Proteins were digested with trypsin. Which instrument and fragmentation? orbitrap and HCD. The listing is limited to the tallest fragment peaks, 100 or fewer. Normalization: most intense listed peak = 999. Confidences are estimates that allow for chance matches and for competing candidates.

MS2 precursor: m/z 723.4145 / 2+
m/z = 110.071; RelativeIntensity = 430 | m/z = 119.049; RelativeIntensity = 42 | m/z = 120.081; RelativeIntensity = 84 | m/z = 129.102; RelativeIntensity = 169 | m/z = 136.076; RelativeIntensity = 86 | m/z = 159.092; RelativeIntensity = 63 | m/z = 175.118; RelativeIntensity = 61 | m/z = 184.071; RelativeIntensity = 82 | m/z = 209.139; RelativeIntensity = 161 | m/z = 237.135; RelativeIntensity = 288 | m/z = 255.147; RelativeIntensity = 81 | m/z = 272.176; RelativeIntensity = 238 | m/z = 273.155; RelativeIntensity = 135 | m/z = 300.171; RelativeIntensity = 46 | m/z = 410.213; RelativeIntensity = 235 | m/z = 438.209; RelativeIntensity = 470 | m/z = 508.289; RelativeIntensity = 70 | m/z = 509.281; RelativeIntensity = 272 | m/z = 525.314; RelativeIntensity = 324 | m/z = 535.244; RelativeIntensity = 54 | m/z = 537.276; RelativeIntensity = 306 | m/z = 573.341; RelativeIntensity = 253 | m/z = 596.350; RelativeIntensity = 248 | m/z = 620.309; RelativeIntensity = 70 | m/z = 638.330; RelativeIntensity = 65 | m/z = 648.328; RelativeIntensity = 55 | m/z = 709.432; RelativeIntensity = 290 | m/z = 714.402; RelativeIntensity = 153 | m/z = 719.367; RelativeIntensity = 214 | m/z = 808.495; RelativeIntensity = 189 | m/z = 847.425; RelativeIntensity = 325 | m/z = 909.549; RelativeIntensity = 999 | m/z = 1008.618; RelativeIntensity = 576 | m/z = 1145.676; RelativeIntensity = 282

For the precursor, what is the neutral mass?
1444.814 Da, calculated as (m/z − 1.00728) × 2.

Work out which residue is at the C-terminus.
The residue is arginine (R).

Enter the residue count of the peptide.
15 amino acid residues.

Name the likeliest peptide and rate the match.
GSGVHVTVLAPGPVR [near certain]

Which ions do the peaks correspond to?
immonium H = 110.071, y1 = 175.118, b3-H2O = 184.071, int(VH-CO) = 209.139, int(VH) = 237.135, a5 = 410.213, b5 = 438.209, y5-NH3 = 508.289, a6 = 509.281, y5 = 525.314, b6 = 537.276, y11++ = 573.341, y6 = 596.350, b7-H2O = 620.309, b7 = 638.330, y7 = 709.432, precursor-H2O++ = 714.402, y8 = 808.495, y9 = 909.549, y10 = 1008.618, y11 = 1145.676

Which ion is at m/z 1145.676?
Assignment for m/z 1145.676: y11, i.e. the last 11 residues (HVTVLAPGPVR), charge 1+.

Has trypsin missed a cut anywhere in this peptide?
Zero missed sites.